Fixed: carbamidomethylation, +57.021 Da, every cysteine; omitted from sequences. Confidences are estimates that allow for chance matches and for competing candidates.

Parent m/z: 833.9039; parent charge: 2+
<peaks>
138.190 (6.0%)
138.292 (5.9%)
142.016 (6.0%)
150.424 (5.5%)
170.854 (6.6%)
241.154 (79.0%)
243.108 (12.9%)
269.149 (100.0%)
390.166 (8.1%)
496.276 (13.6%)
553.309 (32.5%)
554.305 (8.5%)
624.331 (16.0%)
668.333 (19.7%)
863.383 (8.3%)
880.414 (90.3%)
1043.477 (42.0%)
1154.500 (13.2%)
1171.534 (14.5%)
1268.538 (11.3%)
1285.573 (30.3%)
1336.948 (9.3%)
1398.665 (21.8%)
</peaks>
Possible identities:
* [Delta:H(2)C(2)]-ELINQYPDDYKSR	fairly high
Modifications: an acetaldehyde adduct on the N-terminus; Calculated monoisotopic mass: 1665.7999 Da; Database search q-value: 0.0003; Taxon: Flavobacterium johnsoniae; Observed mass: 1665.793 Da; Order not fixed by the main ion series: E1-L2, P7-D8, Y10-R13
Explained peaks:
* 241.154 = a2
* 243.108 = int. NQ
* 269.149 = b2
* 496.276 = b4
* 553.309 = y4
* 624.331 = b5
* 668.333 = y5
* 863.383 = y7-NH3
* 880.414 = y7
* 1043.477 = y8
* 1154.500 = y9-NH3
* 1171.534 = y9
* 1268.538 = y10-NH3
* 1285.573 = y10
* 1398.665 = y11

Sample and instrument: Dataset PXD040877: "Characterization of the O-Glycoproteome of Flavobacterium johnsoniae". Species of origin: Flavobacterium johnsoniae UW101. Recorded for this sample: strain: UW101; extract: SDS-PAGE gel bands, trypsin digest. The enzyme used for digestion was trypsin. Instrument of acquisition: Orbitrap Fusion Lumos.